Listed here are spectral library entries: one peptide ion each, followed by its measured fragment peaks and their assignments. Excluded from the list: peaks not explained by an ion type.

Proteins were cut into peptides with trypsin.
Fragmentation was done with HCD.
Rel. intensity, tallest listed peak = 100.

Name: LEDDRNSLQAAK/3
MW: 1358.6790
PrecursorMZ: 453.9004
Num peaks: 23
101.072 21 immonium Q
102.055 17 immonium E
129.103 100 y1-H2O
130.087 59 y1-NH3
147.113 98 y1
200.140 15 y2-H2O
201.123 7 y2-NH3
215.139 88 a2
218.150 61 y2
243.134 28 b2
289.188 42 y3
399.235 5 y4-H2O
400.219 15 y4-NH3
417.246 13 y4
444.257 13 y8++
501.771 24 y9++
550.770 5 y10-NH3++
559.284 30 y10++
623.806 48 y11++
802.372 6 a7
812.353 18 b7-H2O
830.365 39 b7
943.457 16 b8
Confidence: almost certain

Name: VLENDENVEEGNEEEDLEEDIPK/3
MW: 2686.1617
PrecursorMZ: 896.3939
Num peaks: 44
102.055 12 immonium E
129.102 13 y1-H2O
130.086 4 y1-NH3
147.113 12 y1
172.072 8 int GN
185.165 21 a2
201.124 5 int VE-CO
213.160 16 b2
216.098 4 int EN-CO
226.082 4 int EN-H2O
226.155 15 y2-H2O
229.118 6 int VE
231.097 4 int EE-CO
241.082 15 int EE-H2O
243.134 9 int LE
244.093 8 int EN
244.166 100 y2
245.077 8 int DE
259.092 11 int EE
301.114 4 int EGN
341.110 4 int END-H2O
342.203 4 b3
356.109 8 int EED-H2O
357.250 11 y3
358.161 7 int VEE
359.119 6 int END
374.120 10 int EED
430.157 5 int EEGN
458.190 4 int DENV
472.277 10 y4
487.204 10 int EEDL
571.273 7 b5
601.319 15 y5
700.314 5 b6
730.361 17 y6
797.336 10 b7-NH3
814.359 17 b7
843.444 11 y7
913.427 16 b8
958.471 22 y8
1069.508 5 y9-H2O
1087.514 20 y9
1216.557 17 y10
1345.595 4 y11
Confidence: almost certain

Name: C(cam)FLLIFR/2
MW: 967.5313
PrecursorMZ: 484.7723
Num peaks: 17
120.081 67 immonium F
133.043 9 a1
158.093 9 y1-NH3
175.119 57 y1
199.180 9 int LL-CO
227.175 8 int LL
233.165 5 int FL-CO
261.160 7 int FL
280.112 100 a2
305.161 22 y2-NH3
308.106 22 b2
322.187 21 y2
421.191 8 b3
435.271 27 y3
548.355 49 y4
661.439 67 y5
808.507 24 y6
Confidence: almost certain

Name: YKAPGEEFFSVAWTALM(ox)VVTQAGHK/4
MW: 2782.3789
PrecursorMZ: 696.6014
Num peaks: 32
110.072 6 immonium H
120.081 100 immonium F
129.103 40 y1-H2O
136.076 28 immonium Y
147.113 5 y1
155.082 5 int PG
159.092 31 immonium W
159.113 13 int SV-CO
187.108 7 int SV
230.129 4 int AW-CO
258.124 14 int AW
258.146 5 int SVA
284.124 5 int PGE
292.166 6 b2
341.162 13 int AWT-H2O
341.195 6 y3
359.172 6 int AWT
363.203 5 b3
412.230 7 y4
413.166 15 int PGEE
540.287 5 y5
641.338 27 y6
740.406 34 y7
764.901 5 y14++
775.364 15 b7
839.474 26 y8
922.426 11 b8
986.506 14 y9
1035.601 4 y10-CH4SO
1099.595 14 y10
1170.628 17 y11
1271.676 15 y12
Confidence: almost certain